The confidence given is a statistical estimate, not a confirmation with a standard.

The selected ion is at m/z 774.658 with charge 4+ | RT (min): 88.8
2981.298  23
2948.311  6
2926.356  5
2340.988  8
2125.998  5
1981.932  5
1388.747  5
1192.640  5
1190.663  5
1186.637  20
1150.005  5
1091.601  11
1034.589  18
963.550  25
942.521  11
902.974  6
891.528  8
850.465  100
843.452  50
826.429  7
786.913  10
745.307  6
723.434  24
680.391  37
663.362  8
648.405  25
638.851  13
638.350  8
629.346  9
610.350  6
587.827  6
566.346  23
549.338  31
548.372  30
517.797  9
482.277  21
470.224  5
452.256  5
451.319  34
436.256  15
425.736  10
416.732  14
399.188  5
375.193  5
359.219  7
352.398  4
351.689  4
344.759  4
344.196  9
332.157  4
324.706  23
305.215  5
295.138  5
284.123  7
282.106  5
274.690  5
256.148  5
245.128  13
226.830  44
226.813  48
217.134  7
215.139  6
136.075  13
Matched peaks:
ion	m/z
y1 +K[TMTpro]	451.319
y2 +D	566.346
y3 +N	680.391
y4 +Y	843.452
y5 +V	942.521
y7 +PF	1186.637
b1 +[TMTpro]-M	436.256
b2 +I	549.338
b3 +V	648.405
b5 +SD	850.465
b6 +I	963.550
b7 +A	1034.589
b8 +G	1091.601
y3-17	663.362
y4-17	826.429
int(TI)	215.139
int(PF-28)	217.134
int(PF)	245.128
int(SPF)	332.157
int(PFV)	344.196
int(VDSP)	399.188
Imm-Y	136.075
tag ion	305.215
Candidate sequences:
* [TMTpro]-MIVSDIAGTTIDSVDSPFVYNDK[TMTpro], very strong, 99%
Formula: C125[13C]14H221N27[15N]4O45S; Calculated monoisotopic mass: 3094.6030 Da; Explained intensity: 53%; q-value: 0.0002; Source protein: GTPase Der (engA, Q6MLR3); Residues: 206-228; Species: Bdellovibrio bacteriovorus

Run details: Taxonomy: Bdellovibrio bacteriovorus HD100. Cell pellets boiled in SDS/DTT, SP3 cleanup, trypsin digestion, TMTpro 18-plex labelling with pooled reference, high-pH reversed-phase prefractionation into 9 pools, nano-LC C18 DDA on Orbitrap with HCD. The sample: strain: HD100 and K-12 MG1655; material: cell pellet; genotype: wild type; medium: Ca/HEPES buffer. Digestion protease: trypsin. Spectra from Orbitrap Fusion Lumos.